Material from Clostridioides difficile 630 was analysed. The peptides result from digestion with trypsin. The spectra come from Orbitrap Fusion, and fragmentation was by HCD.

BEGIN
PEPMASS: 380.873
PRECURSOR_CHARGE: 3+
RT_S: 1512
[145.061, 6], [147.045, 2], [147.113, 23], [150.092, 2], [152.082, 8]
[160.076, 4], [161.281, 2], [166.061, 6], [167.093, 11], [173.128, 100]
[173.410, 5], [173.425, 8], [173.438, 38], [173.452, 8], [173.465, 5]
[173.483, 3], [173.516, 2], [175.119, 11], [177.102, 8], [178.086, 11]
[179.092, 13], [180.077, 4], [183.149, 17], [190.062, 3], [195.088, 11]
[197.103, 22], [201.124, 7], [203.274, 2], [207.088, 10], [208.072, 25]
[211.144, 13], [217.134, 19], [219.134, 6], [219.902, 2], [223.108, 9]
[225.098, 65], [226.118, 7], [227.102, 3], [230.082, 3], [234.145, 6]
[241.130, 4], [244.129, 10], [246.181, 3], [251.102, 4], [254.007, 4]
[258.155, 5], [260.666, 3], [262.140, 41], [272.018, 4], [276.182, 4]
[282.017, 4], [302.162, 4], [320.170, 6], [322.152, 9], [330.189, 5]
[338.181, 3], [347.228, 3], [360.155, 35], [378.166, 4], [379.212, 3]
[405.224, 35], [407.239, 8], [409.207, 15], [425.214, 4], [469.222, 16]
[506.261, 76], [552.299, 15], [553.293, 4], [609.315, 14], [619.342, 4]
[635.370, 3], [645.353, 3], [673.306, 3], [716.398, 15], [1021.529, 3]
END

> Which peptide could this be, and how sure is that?
SLSHPLPFDK
Match probability: 0.99
Also possible: none

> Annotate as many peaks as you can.
147.113 = y1 | 173.128 = a2 | 201.124 = b2 | 244.129 = y2-H2O | 262.140 = y2 | 320.170 = internal LSH-H2O | 322.152 = internal SHP | 338.181 = internal LSH | 360.155 = internal PFD | 409.207 = y3 | 425.214 = b4 | 506.261 = y4 | 619.342 = y5 | 716.398 = y6

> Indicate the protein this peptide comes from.
Transglutaminase-like domain-containing protein (CD630_30430, Q184N0), residues 178 to 187.

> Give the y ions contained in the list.
y1, y2, y3, y4, y5 and y6.

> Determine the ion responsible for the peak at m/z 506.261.
m/z 506.261: y4, the last 4 residues (PFDK), charge 1+.